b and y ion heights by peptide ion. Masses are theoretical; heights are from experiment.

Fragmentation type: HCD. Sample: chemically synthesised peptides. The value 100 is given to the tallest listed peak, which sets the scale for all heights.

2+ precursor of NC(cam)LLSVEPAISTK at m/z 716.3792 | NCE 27
BEGIN PEAKS
1) 147.113;2 [y1]
2) 248.160;2 [y2]
3) 275.081;92 [b2]
4) 335.193;19 [y3]
5) 388.165;99 [b3]
6) 448.277;5 [y4]
7) 501.249;20 [b4]
8) 519.314;1 [y5]
9) 522.800;1 [y10^2]
10) 588.281;5 [b5]
11) 616.366;43 [y6]
12) 659.358;2 [y12^2]
13) 687.349;1 [b6]
14) 745.409;32 [y7]
15) 816.392;2 [b7]
16) 844.477;27 [y8]
17) 931.509;100 [y9]
18) 984.482;1 [b9]
19) 1044.594;64 [y10]
20) 1097.566;1 [b10]
21) 1157.678;33 [y11]
END PEAKS

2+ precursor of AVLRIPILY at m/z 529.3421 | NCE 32
BEGIN PEAKS
1) 171.113;4 [b2]
2) 182.081;43 [y1]
3) 220.653;1 [b4^2]
4) 277.195;4 [b5^2]
5) 295.165;22 [y2]
6) 325.721;20 [b6^2]
7) 382.263;4 [b7^2]
8) 438.805;1 [b8^2]
9) 440.298;9 [b4]
10) 505.302;2 [y4]
11) 553.382;19 [b5]
12) 618.386;1 [y5]
13) 650.435;2 [b6]
14) 763.519;100 [b7]
15) 774.487;3 [y6]
16) 876.603;52 [b8]
17) 887.571;15 [y7]
END PEAKS

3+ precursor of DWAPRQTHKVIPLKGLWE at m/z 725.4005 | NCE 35
BEGIN PEAKS
1) 148.060;27 [y1]
2) 302.114;38 [b2]
3) 334.140;30 [y2]
4) 373.151;6 [b3]
5) 421.742;2 [y7^2]
6) 447.224;2 [y3]
7) 496.738;9 [b8^2]
8) 560.786;100 [b9^2]
9) 591.866;3 [y10^2]
10) 610.320;84 [b10^2]
11) 632.340;21 [y5]
12) 666.862;35 [b11^2]
13) 715.389;10 [b12^2]
14) 745.424;4 [y6]
15) 771.931;5 [b13^2]
16) 835.978;6 [b14^2]
17) 842.477;54 [y7]
18) 855.411;13 [b7]
19) 864.489;10 [b15^2]
20) 901.525;5 [y15^2]
21) 921.031;10 [b16^2]
22) 937.044;3 [y16^2]
23) 955.561;15 [y8]
24) 992.470;22 [b8]
25) 1054.630;4 [y9]
26) 1120.565;4 [b9]
27) 1332.717;4 [b11]
END PEAKS

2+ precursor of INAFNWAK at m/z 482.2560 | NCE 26
BEGIN PEAKS
1) 147.113;7 [y1]
2) 218.150;7 [y2]
3) 228.134;46 [b2]
4) 299.171;11 [b3]
5) 368.692;1 [y6^2]
6) 404.229;10 [y3]
7) 425.714;2 [y7^2]
8) 446.240;1 [b4]
9) 518.272;28 [y4]
10) 560.283;1 [b5]
11) 665.341;34 [y5]
12) 736.378;100 [y6]
13) 746.362;3 [b6]
14) 850.421;89 [y7]
END PEAKS

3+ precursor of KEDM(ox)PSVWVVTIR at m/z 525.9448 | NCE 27
BEGIN PEAKS
1) 175.119;4 [y1]
2) 187.090;9 [b3^2]
3) 244.663;4 [y4^2]
4) 260.607;1 [b4^2]
5) 288.203;6 [y2]
6) 294.197;3 [y5^2]
7) 309.134;1 [b5^2]
8) 352.650;13 [b6^2]
9) 373.172;1 [b3]
10) 387.237;12 [y6^2]
11) 389.251;38 [y3]
12) 402.184;1 [b7^2]
13) 436.771;1 [y7^2]
14) 488.319;100 [y4]
15) 495.223;15 [b8^2]
16) 520.207;15 [b4]
17) 528.814;1 [y9^2]
18) 544.758;4 [b9^2]
19) 587.388;60 [y5]
20) 617.260;1 [b5]
21) 644.816;1 [b11^2]
22) 704.292;9 [b6]
23) 773.467;43 [y6]
24) 803.360;49 [b7]
25) 872.535;8 [y7]
26) 989.440;22 [b8]
27) 1056.620;1 [y9]
28) 1088.508;6 [b9]
END PEAKS